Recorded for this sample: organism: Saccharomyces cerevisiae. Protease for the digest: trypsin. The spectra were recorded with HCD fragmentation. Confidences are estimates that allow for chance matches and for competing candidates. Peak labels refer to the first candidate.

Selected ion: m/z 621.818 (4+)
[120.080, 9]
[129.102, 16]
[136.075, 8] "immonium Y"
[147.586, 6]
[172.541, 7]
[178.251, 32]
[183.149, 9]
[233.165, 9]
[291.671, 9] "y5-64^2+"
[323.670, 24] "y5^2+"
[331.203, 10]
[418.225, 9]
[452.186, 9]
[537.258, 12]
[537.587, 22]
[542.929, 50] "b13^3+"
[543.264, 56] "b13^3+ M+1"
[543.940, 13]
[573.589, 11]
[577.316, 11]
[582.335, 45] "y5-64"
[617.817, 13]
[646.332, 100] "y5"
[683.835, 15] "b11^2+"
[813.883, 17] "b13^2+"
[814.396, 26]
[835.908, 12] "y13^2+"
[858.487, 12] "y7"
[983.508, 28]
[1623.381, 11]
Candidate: KGDTIWIHDYHLM[Oxidation]LVPQM[Oxidation]VR
How sure: toss-up
Measured neutral mass: 2483.243 Da